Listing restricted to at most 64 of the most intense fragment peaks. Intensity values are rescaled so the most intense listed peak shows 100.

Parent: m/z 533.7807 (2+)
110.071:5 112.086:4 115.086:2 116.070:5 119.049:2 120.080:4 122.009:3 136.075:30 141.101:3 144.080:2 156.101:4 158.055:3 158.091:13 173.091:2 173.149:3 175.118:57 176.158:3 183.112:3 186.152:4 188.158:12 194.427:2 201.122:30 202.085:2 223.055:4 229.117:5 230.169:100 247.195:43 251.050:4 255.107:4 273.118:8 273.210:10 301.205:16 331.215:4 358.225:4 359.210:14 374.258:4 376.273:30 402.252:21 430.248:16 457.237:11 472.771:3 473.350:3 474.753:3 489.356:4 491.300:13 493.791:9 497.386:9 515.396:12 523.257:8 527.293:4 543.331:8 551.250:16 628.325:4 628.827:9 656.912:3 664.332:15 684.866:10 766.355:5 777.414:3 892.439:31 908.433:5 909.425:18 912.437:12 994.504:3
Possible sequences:
#1 [TMT6plex]-ATC[Methylthio]LLDR (high, 98%)
Modified residues: a TMT 6/10/11-plex tag on the N-terminus and methylthio (MMTS) blocking on C3; Chemical formula: C41[13C]4H80N11[15N]O13S2; Matched intensity: 44%; Bonds covered: 6 of 6; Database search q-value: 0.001; Neutral mass: 1065.547 Da
Identified fragments: R-NH3 immonium (112.086), y1-NH3 (158.091), y1 (175.118), intact tag (230.169), y2-NH3 (273.118), a1 (273.210), b1 (301.205), a2 (374.258), b2 (402.252), a3 (523.257), b3 (551.250), b4 (664.332), y6 (766.355), b5 (777.414), b6 (892.439)

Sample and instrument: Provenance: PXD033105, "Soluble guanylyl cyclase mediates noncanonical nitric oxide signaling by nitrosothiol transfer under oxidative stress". The study's record names Mus musculus and Rattus norvegicus. The study asks how soluble guanylyl cyclase (GC1) alpha subunit transfers nitrosothiols to other proteins (transnitrosation) under oxidative stress, including to oxidized thioredoxin 1 and RhoA. Cysteine S-nitrosation targets were identified by TMT-labelled quantitative proteomics with biotin-switch enrichment of modified peptides. The peptides result from digestion with trypsin. Data were collected on Q Exactive HF.